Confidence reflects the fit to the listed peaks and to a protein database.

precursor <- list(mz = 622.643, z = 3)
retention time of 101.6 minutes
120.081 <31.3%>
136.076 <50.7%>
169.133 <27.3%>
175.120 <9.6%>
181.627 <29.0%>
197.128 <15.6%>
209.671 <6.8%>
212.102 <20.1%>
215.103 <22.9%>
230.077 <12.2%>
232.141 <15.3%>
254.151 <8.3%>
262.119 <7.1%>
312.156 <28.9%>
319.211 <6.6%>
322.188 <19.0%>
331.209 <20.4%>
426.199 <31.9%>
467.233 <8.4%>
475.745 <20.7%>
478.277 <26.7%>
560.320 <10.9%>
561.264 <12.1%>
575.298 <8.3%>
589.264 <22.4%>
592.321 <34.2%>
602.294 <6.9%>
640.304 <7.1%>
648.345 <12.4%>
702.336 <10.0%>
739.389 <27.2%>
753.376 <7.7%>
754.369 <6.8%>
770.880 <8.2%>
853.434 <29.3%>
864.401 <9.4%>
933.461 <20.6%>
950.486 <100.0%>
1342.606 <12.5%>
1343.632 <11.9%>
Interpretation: VDIPVDNYPNFNFVGR
Chance of being right: 99%
Chemical formula: C86H124N22O25
Theoretical neutral mass: 1864.9108 Da
Intensity explained: 79%
Cleavages seen: 11 of 15
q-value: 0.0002
Order taken from the database: V1-D2, I3-V5, D6-N7
Fragment annotation:
m/z 950.486: y8
m/z 136.076: imm. Y
m/z 592.321: y5
m/z 426.199: int PVDN
m/z 120.081: imm. F
m/z 853.434: y7
m/z 312.156: int PVD
m/z 169.133: int PV-CO
m/z 739.389: y6
m/z 478.277: y4
m/z 215.103: b2
m/z 589.264: int PVDNY
m/z 475.745: y8++
m/z 933.461: y8-NH3
m/z 331.209: y3
m/z 212.102: int PN
m/z 197.128: int PV
m/z 232.141: y2
m/z 1342.606: y11
m/z 230.077: int DN
m/z 175.120: y1
m/z 467.233: y8-NH3++
m/z 575.298: y5-NH3
m/z 753.376: b7
m/z 262.119: int NF

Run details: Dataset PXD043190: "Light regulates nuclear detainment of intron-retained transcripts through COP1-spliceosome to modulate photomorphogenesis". Sampled organism(s): Arabidopsis thaliana. Sample details: genotype: DCS3 overexpression (HA tag); treatment: immunoprecipitation bait DCS3 (HA tag). Enzyme: trypsin. The fragmentation method was HCD, and the measurements were made on Orbitrap Fusion.